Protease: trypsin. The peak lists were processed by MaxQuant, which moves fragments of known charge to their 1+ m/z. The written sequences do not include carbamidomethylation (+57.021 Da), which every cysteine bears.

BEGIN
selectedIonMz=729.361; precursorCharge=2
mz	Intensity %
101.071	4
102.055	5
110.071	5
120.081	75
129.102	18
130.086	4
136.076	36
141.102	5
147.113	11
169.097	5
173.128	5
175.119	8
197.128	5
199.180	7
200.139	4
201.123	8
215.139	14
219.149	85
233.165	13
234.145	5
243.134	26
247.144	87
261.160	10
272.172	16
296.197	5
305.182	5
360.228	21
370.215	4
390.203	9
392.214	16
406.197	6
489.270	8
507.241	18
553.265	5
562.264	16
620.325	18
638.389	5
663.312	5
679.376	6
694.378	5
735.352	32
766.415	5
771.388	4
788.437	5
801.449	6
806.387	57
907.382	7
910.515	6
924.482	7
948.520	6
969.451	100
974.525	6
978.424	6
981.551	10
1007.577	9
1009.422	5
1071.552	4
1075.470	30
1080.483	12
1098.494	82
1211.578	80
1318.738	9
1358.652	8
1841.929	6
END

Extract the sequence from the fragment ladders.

A precursor at m/z 729.361 with charge 2+ means a neutral mass of 1456.707 Da.

From the C-terminus, the y series, with water plus one proton (19.018) as its origin:
y1 147.113: +128.095 = K
y2 234.145: +87.032 = S
y3 305.182: +71.037 = A
y4 392.214: +87.032 = S
y5 507.241: +115.027 = D
y6 620.325: +113.084 = L/I
y7 735.352: +115.027 = D
y8 806.387: +71.035 = A
y9 969.451: +163.064 = Y
y10 1098.494: +129.043 = E
y11 1211.578: +113.084 = L/I
y12 1358.652: +147.074 = F
Remainder from the last y ion to MH+: 99.06 = V

b fragments, read from the N-terminus, starting with one proton (1.007):
b2 247.144: +246.137 = a gap consistent with F + V
b3 360.228: +113.084 = L/I
b4 489.270: +129.042 = E

Match = VFLEYADIDSASK, mass (calc.) = 1456.709 Da. Note that the steps do not separate L from I.

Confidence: 99%
Fragment matches: immonium E = 102.055 | immonium F = 120.081 | y1-18 = 129.102 | y1-17 = 130.086 | immonium Y = 136.076 | y1 = 147.113 | int(LE-28) = 215.139 | a2 = 219.149 | int(FL-28) = 233.165 | y2 = 234.145 | int(LE) = 243.134 | b2 = 247.144 | int(FL) = 261.160 | y3 = 305.182 | b3 = 360.228 | int(FLE) = 390.203 | y4 = 392.214 | int(LEY) = 406.197 | b4 = 489.270 | y5 = 507.241 | int(FLEY) = 553.265 | y6 = 620.325 | y7 = 735.352 | y8 = 806.387 | y9 = 969.451 | y10-18 = 1080.483 | y10 = 1098.494 | y11 = 1211.578 | y12 = 1358.652